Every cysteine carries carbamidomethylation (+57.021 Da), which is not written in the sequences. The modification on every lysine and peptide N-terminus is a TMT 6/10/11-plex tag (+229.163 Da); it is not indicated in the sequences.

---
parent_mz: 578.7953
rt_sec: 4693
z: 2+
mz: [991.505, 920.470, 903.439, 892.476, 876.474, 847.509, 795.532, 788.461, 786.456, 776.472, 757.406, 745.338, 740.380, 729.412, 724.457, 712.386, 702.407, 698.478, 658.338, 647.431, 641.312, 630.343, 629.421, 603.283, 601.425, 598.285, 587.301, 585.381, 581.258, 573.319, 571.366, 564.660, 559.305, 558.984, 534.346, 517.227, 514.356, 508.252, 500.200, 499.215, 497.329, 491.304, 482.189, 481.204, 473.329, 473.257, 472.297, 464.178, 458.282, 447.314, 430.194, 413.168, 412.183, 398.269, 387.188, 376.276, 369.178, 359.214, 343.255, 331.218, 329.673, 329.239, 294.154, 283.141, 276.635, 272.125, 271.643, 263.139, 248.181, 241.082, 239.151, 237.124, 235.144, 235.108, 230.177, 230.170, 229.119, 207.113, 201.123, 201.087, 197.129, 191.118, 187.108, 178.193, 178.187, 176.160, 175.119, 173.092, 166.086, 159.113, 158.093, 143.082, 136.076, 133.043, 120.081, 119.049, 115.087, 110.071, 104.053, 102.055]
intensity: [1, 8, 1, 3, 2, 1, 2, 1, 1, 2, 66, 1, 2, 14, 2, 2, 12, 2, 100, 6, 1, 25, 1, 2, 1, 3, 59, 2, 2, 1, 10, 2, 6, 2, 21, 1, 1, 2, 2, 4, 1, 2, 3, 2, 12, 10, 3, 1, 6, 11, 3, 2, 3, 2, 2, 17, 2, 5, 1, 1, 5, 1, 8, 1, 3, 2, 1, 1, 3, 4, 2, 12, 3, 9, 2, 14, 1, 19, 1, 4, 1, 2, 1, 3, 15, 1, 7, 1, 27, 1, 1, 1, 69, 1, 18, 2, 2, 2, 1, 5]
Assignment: ENNAVYAF
Certainty: 99%
Also possible: nothing close
Formula: C50[13C]4H78N11[15N]O16
Calculated monoisotopic mass: 1155.5763 Da
Precursor mass error: -0.2 ppm
Matched intensity: 66%
Backbone bonds with an ion: 7 of 7
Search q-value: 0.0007
Measured neutral mass: 1155.576 Da
Stretches of unproven order: none
What each peak is: 102.055 = imm(E), 120.081 = imm(F), 136.076 = imm(Y), 166.086 = y1, 207.113 = int YA-CO, 230.170 = intact tag, 235.108 = int YA, 235.144 = int VY-CO, 237.124 = y2, 263.139 = int VY, 331.218 = a1, 359.214 = b1, 473.257 = b2, 559.305 = a3, 587.301 = b3, 630.343 = a4, 641.312 = b4-NH3, 658.338 = b4, 729.412 = a5, 740.380 = b5-NH3, 757.406 = b5, 892.476 = a6, 903.439 = b6-NH3, 920.470 = b6, 991.505 = b7

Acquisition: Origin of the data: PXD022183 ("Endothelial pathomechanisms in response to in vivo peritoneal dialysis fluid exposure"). The sample was sourced from Homo sapiens. Proteolysis: trypsin. The spectra come from Q Exactive, and fragmentation was by HCD.